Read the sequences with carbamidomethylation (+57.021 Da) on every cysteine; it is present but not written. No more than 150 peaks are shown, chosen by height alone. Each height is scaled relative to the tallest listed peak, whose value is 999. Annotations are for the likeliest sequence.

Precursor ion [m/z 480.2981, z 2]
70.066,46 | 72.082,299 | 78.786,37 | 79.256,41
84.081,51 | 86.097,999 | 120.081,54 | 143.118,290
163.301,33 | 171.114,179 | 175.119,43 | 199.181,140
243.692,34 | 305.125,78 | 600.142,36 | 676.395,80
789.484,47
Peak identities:
  175.119 y1 +R
  676.395 y6
  789.484 y7 +I
  171.114 b2 +AV
  143.118 a2
  72.082 imm. V
  86.097 imm. L/I
Suggested sequence: AVISSLLTR, 90%
Calculated monoisotopic mass: 958.5811 Da; Intensity explained: 78%; Organism: Sordaria macrospora

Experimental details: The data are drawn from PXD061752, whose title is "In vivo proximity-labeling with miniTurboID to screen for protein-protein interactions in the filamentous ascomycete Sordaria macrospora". Origin (species): Sordaria macrospora. Experimental condition: material: mycelium, biotin affinity-enriched proteins; medium: Biomalt maize medium. Digestion enzyme: trypsin. Instrument = Q Exactive HF. Fragment peaks have been charge-reduced to 1+ wherever their charge could be determined.